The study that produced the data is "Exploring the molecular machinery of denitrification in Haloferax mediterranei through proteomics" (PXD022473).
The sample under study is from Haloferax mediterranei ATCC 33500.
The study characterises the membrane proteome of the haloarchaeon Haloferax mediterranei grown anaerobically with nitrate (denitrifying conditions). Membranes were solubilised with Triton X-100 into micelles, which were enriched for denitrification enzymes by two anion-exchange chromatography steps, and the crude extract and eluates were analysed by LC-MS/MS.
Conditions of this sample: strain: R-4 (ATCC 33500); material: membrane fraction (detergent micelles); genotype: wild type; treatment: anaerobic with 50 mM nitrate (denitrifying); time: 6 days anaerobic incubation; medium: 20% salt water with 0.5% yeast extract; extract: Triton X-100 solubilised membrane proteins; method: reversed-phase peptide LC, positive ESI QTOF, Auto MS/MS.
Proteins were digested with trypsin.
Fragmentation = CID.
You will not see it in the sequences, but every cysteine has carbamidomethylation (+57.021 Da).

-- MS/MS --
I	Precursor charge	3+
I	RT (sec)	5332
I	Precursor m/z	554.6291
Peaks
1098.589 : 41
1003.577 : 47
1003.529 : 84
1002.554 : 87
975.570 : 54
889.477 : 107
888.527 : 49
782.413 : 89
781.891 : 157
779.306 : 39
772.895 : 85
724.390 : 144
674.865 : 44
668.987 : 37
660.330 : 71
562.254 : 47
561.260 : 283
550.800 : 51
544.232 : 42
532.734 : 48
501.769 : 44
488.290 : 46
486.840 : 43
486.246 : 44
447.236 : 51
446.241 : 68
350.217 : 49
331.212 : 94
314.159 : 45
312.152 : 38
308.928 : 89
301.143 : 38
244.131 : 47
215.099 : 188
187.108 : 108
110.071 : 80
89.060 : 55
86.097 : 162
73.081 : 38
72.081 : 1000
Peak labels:
| m/z | ion |
|---|---|
| 331.212 | y3+ +VGR |
| 446.241 | y4+ +D |
| 561.260 | y5+ +D |
| 660.330 | y6+ +V |
| 1098.589 | y10+ |
| 674.865 | y12++ +LH |
| 724.390 | y13++ +V |
| 215.099 | b2+ +VD |
| 889.477 | b8+ |
| 1002.554 | b9+ +L |
| 544.232 | y5-NH3+ |
| 772.895 | y14-H2O++ |
| 187.108 | a2+ |
| 350.217 | internal VLH |
| 72.081 | immonium V |
| 86.097 | immonium L/I |
| 110.071 | immonium H |
Potential peptides:
- VDVLHPLDLVDDVGR - 99%
Precursor mass error: -7.8 ppm
Backbone bonds with an ion: 8 of 14
Neutral mass: 1660.865 Da